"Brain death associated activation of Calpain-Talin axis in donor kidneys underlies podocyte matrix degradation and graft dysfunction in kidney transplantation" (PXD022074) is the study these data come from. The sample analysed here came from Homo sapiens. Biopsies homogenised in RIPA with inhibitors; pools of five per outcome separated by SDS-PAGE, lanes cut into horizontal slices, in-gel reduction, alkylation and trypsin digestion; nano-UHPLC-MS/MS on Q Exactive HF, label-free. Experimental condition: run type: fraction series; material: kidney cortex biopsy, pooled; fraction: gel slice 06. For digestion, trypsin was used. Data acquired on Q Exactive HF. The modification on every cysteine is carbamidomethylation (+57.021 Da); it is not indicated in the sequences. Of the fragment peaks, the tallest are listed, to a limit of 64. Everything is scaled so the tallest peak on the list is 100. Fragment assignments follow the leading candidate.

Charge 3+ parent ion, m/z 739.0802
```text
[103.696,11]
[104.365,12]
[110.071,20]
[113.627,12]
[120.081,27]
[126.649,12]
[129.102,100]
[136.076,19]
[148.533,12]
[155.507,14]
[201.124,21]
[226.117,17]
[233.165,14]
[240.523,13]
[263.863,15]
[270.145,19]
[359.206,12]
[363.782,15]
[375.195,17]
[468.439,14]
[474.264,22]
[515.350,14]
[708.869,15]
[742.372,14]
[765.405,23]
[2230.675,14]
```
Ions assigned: 110.071 imm. H, 120.081 imm. F, 129.102 y1-H2O, 136.076 imm. Y, 226.117 b2-H2O, 375.195 y3, 474.264 y4, 708.869 b12^2, 765.405 b13^2
Peptide: KDDFKGLQHLYALVLVNNK (60%)
Neutral mass: 2214.219 Da